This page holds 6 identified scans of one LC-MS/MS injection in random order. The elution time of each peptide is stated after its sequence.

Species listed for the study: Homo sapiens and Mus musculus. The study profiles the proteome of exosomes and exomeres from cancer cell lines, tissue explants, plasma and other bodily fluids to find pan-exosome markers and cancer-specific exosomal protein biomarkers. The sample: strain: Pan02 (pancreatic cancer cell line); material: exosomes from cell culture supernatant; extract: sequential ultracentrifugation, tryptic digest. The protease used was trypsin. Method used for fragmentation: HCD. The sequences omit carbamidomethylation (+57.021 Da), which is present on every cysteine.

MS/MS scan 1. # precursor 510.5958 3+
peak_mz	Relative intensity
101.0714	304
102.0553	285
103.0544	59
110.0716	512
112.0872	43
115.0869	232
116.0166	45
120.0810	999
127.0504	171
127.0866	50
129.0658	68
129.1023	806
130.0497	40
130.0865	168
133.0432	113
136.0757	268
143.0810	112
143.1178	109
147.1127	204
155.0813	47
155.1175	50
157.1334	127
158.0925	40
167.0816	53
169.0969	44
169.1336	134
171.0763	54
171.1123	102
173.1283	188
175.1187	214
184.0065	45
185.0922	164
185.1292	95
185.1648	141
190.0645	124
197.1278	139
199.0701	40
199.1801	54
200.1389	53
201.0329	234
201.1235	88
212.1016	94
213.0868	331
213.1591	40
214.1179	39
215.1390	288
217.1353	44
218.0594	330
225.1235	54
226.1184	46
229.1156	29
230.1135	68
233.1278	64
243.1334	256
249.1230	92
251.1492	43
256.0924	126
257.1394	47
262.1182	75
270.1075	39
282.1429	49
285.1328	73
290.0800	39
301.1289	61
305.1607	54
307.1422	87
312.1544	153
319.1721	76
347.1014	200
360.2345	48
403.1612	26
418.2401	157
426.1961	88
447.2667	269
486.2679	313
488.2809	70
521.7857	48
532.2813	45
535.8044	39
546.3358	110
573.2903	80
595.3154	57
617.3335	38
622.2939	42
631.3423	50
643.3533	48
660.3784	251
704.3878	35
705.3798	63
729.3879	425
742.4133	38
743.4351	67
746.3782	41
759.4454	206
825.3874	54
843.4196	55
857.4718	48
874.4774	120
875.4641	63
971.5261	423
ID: GCEIVPDVNVSGRK
Reliability: 99%
Interpreted peaks: E immonium (102.0553), R-NH3 immonium (112.0872), y1-H2O (129.1023), y1-NH3 (130.0865), C(cam) immonium (133.0432), y1 (147.1127), a2 (190.0645), b2 (218.0594), internal VPD (312.1544), b3 (347.1014), y3 (360.2345), internal CEI (403.1612), internal PDVN (426.1961), y4 (447.2667), y9 2+ (486.2679), y10 2+ (535.8044), y5 (546.3358), y6-NH3 (643.3533), y6 (660.3784), y7-NH3 (742.4133), y7 (759.4454), y8 (874.4774), y9 (971.5261)
Retention time: 58.0 min

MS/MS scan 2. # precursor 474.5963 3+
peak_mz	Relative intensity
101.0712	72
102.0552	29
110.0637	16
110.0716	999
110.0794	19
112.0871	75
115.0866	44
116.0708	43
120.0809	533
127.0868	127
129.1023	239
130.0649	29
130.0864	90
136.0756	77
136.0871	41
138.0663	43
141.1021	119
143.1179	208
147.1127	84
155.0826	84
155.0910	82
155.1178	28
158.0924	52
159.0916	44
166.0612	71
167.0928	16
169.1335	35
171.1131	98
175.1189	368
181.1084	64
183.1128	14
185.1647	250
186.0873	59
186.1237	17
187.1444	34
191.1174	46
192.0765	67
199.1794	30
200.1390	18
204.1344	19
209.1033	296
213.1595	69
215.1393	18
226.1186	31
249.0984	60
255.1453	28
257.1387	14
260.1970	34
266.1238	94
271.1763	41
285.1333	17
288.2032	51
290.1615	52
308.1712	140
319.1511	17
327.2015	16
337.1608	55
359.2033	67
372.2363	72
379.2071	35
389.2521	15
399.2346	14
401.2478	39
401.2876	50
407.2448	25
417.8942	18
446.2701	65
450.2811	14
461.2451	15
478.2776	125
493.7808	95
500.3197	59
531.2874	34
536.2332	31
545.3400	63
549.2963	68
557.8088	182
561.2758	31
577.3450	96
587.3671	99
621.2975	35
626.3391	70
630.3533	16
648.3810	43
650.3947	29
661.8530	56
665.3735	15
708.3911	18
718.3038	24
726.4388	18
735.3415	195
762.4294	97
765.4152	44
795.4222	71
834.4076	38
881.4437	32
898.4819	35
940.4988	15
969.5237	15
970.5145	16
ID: VAHQAGDRWLIR
Reliability: 99%
Interpreted peaks: Q immonium (101.0712), H immonium (110.0716), R-NH3 immonium (112.0871), a2 (143.1179), y1-NH3 (158.0924), W immonium (159.0916), b2 (171.1131), y1 (175.1189), y2-NH3 (271.1763), y2 (288.2032), b3-H2O (290.1615), b3 (308.1712), internal AHQ (337.1608), y5 2+ (372.2363), y3 (401.2876), y10 3+ (417.8942), y8 2+ (493.7808), y9-NH3 2+ (549.2963), y9 2+ (557.8088), y4 (587.3671), y10 2+ (626.3391), y11 2+ (661.8530), y5-NH3 (726.4388), y7-NH3 (898.4819), y8-NH3 (969.5237)
Retention time: 52.2 min

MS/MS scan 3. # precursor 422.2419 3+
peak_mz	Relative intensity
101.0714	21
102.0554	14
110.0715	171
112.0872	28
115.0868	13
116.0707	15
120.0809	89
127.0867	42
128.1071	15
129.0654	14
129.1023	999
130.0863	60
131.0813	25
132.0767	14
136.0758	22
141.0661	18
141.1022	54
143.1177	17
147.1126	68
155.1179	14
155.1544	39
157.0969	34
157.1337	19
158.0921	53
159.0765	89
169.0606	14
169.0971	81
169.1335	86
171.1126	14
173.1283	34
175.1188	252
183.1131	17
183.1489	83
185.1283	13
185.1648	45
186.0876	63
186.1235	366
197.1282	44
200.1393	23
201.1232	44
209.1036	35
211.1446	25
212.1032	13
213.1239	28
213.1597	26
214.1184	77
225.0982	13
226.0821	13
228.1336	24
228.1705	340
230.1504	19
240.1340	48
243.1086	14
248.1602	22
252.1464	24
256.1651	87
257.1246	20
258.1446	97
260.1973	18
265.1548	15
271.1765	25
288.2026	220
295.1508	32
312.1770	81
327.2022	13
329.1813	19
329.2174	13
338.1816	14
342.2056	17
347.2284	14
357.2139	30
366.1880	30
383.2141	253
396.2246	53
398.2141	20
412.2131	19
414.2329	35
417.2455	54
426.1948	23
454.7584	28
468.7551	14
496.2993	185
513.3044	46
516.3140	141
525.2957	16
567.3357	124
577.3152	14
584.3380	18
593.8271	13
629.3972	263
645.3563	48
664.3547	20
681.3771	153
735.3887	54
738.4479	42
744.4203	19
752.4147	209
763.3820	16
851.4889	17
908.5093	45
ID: KVEGVYTNARK
Reliability: 85%
Interpreted peaks: E immonium (102.0554), R-NH3 immonium (112.0872), y1-H2O (129.1023), y1-NH3 (130.0863), Y immonium (136.0758), y1 (147.1126), b2-NH3 (211.1446), b2 (228.1705), a3 (329.2174), b3 (357.2139), b4-H2O (396.2246), b4 (414.2329), y8 2+ (454.7584), b5 (513.3044), y6-NH3 (735.3887), y6 (752.4147), y7 (851.4889), y8 (908.5093)
Retention time: 58.2 min

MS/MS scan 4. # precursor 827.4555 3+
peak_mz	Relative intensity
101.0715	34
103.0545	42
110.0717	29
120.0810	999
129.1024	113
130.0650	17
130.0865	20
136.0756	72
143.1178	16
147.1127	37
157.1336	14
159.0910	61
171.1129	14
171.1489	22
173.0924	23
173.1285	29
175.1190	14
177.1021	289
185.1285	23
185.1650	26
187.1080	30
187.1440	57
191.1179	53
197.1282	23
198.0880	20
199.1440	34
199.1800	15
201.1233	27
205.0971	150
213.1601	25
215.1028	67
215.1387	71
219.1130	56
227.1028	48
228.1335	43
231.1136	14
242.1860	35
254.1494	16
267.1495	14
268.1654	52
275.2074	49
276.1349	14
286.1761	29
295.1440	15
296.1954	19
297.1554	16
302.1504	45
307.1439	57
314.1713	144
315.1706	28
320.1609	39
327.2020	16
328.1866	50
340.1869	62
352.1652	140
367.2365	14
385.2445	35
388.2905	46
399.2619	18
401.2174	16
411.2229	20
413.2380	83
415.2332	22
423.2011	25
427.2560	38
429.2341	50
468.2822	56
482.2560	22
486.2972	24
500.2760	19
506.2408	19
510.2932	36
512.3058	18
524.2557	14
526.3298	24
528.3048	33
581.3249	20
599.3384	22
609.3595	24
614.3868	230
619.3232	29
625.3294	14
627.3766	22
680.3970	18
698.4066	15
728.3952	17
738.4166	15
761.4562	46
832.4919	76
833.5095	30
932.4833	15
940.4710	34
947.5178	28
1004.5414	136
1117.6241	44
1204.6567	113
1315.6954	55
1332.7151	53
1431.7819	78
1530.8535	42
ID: GFFATLVDVVVQSLGDAFPELKK
Reliability: 99%
Interpreted peaks: Q immonium (101.0715), F immonium (120.0810), y1-H2O (129.1024), y1-NH3 (130.0865), internal LG-CO (143.1178), y1 (147.1127), internal LG (171.1129), internal VV-CO (171.1489), internal AT (173.0924), internal SL-CO (173.1285), a2 (177.1021), internal LV-CO (185.1650), internal VD-CO (187.1080), internal TL-CO (187.1440), internal FA-CO (191.1179), internal TL-H2O (197.1282), internal VV (199.1440), internal SL (201.1233), b2 (205.0971), internal LV (213.1601), internal VD (215.1028), internal TL (215.1387), internal FA (219.1130), internal PE (227.1028), internal VQ (228.1335), internal LK (242.1860), internal FF-CO (267.1495), internal ATL-H2O (268.1654), y2 (275.2074), internal ATL (286.1761), internal FF (295.1440), internal FAT-H2O (302.1504), internal VDV (314.1713), internal FAT (320.1609), internal VVQ (327.2020), internal LVD (328.1866), internal PEL (340.1869), b3 (352.1652), internal ATLV (385.2445), y3 (388.2905), internal VDVV (413.2380), b4 (423.2011), internal LVDV (427.2560), internal TLVD (429.2341), internal PELK (468.2822), b5-H2O (506.2408), y5 (614.3868), b6-H2O (619.3232), y6 (761.4562), y7 (832.4919), b9-H2O (932.4833), y8 (947.5178), y9 (1004.5414), y10 (1117.6241), y11 (1204.6567), y12-NH3 (1315.6954), y12 (1332.7151), y13 (1431.7819), y14 (1530.8535)
Retention time: 157.3 min

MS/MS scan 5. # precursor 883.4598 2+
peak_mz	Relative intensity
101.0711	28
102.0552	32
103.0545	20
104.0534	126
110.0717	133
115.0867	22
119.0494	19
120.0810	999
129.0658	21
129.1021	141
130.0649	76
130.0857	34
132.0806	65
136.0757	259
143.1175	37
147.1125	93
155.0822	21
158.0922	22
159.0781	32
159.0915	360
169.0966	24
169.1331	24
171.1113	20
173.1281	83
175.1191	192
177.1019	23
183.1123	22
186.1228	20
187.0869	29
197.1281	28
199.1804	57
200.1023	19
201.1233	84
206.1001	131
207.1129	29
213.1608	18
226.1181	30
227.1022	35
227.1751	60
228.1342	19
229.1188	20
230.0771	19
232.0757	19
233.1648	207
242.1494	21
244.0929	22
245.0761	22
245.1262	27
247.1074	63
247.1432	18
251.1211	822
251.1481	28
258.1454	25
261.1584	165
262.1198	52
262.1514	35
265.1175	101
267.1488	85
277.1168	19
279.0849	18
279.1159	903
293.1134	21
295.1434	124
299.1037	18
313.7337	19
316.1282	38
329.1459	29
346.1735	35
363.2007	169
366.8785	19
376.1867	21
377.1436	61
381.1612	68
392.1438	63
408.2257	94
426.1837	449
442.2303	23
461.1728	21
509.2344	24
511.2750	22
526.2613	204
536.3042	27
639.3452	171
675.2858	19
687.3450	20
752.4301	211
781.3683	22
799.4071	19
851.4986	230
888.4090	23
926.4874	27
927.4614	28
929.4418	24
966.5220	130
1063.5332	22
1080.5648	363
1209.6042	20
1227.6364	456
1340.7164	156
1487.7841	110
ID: MFFLFNDVLLYTSR
Reliability: 90%
Interpreted peaks: M immonium (104.0534), F immonium (120.0810), Y immonium (136.0757), y1-NH3 (158.0922), y1 (175.1191), internal LL-CO (199.1804), internal VL (213.1608), internal LL (227.1751), internal ND (230.0771), internal FL-CO (233.1648), y2-NH3 (245.1262), internal YT-H2O (247.1074), a2 (251.1211), internal FL (261.1584), internal FN (262.1198), y2 (262.1514), internal YT (265.1175), internal FF-CO (267.1488), b2 (279.1159), internal FF (295.1434), internal NDV (329.1459), y3-NH3 (346.1735), y3 (363.2007), internal FND (377.1436), internal FFL (408.2257), b3 (426.1837), internal NDVL (442.2303), y4-NH3 (509.2344), y4 (526.2613), y5 (639.3452), y6 (752.4301), y7 (851.4986), y8 (966.5220), y9-NH3 (1063.5332), y9 (1080.5648), y10 (1227.6364), y11 (1340.7164), y12 (1487.7841)
Retention time: 142.0 min

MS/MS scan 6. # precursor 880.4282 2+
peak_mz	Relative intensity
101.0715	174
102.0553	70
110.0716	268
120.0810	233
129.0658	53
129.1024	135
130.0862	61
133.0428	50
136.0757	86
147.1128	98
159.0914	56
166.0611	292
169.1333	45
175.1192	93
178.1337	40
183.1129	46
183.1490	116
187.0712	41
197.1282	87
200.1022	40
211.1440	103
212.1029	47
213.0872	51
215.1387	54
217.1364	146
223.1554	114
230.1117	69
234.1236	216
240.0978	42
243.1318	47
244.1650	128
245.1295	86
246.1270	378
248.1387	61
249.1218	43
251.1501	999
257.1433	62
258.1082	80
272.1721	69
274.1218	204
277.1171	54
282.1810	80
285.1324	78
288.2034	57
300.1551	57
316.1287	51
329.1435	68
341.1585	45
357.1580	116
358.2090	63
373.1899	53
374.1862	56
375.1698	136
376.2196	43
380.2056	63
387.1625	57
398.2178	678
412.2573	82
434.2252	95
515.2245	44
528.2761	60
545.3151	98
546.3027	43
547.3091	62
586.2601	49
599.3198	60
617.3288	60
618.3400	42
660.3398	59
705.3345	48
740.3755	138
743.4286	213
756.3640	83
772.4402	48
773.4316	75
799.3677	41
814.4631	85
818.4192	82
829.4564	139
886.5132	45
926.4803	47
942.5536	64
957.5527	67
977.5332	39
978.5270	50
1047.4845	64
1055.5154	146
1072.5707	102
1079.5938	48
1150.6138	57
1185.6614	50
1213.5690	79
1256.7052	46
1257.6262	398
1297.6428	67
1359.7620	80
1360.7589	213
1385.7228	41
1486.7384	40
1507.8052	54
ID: CLTQPLNDLCQELR
Reliability: 99%
Interpreted peaks: Q immonium (101.0715), E immonium (102.0553), a1 (133.0428), y1 (175.1192), a2 (246.1270), b2 (274.1218), y2 (288.2034), b3-H2O (357.1580), b3 (375.1698), y4-NH3 (528.2761), y5 (705.3345), y6 (818.4192), y8 (1047.4845), b9 (1055.5154), y10 (1257.6262), y12 (1486.7384)
Another precursor seems to contribute: IHFPLATYAPVISAEK (2+), giving y1 (147.1128), b2 (251.1501), b3 (398.2178), y4 (434.2252), y5 (547.3091), y7 (743.4286), y8 (814.4631), y9 (977.5332)
Retention time: 95.4 min